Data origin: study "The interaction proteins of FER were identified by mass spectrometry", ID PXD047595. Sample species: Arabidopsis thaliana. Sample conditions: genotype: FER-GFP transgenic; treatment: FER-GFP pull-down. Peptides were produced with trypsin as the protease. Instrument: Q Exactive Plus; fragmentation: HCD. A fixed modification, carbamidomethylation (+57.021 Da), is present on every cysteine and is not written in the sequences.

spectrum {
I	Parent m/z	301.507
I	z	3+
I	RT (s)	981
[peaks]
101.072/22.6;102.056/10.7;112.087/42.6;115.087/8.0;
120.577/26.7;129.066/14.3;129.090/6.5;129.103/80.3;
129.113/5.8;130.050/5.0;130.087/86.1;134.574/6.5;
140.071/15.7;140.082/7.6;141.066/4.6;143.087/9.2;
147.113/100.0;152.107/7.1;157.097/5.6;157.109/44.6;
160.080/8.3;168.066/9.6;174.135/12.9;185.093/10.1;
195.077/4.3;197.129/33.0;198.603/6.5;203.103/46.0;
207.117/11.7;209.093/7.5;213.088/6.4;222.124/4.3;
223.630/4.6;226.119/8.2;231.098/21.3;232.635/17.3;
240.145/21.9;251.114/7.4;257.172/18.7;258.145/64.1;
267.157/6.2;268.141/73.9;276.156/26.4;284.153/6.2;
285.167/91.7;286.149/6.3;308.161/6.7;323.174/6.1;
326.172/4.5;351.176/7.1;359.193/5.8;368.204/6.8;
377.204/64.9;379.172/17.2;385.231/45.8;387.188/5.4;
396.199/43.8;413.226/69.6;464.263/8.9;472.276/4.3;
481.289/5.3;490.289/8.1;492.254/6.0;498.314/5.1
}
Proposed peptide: RQQLTEK
How sure: 0.99
Lower-ranked matches: nothing close
Chemical formula: C37H67N13O13 | Matched intensity: 72% | Order taken from the database: R1-Q2
Annotation:
101.072  imm Q
102.056  imm E
112.087  imm R-NH3
129.103  y1-H2O
129.113  a1
130.087  y1-NH3
134.574  b2-NH3++
143.087  b2++
147.113  y1
198.603  b3-NH3++
203.103  internal TE-CO
207.117  b3++
213.088  internal TE-H2O
231.098  internal TE
257.172  a2
258.145  y2-H2O
267.157  b2-H2O
268.141  b2-NH3
276.156  y2
285.167  b2
359.193  y3-H2O
377.204  y3
385.231  a3
396.199  b3-NH3
413.226  b3
472.276  y4-H2O
490.289  y4